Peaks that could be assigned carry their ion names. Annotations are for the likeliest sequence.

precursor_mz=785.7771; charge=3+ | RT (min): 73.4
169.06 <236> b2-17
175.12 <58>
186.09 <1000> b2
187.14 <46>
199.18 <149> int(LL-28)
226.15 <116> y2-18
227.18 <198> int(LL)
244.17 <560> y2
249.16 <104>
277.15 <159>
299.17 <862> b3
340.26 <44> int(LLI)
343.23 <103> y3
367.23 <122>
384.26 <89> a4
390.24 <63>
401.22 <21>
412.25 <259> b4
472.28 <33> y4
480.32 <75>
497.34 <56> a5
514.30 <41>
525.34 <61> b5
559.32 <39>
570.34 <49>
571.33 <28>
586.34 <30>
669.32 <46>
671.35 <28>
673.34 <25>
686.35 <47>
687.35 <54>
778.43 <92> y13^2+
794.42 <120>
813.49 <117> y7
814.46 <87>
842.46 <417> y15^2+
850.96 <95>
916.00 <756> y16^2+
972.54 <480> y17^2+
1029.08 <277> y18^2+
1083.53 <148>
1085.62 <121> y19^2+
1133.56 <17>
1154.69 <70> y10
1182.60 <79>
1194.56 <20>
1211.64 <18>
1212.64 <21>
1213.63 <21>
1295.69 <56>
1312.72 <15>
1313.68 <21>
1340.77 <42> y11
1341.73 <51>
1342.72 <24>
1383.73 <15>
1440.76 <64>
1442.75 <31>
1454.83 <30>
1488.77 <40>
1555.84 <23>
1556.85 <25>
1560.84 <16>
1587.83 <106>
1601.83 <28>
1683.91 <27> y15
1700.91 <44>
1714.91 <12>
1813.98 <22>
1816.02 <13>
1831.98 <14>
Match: GQLLIFGATNWDLIGRKEVPK
Confidence: firm
Next best: none found
Modified residues: none; Molecular formula: C109H175N29O29; Monoisotopic mass: 2354.3111 Da; Share of listed intensity explained: 73%; Backbone bonds with an ion: 12 of 20; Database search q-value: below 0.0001; Protein's organism: Mus musculus

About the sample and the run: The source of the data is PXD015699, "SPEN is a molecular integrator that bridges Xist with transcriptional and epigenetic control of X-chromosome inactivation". The sample derives from Mus musculus. The peptides come from proteins digested with trypsin. These are HCD spectra acquired on Q Exactive HF-X.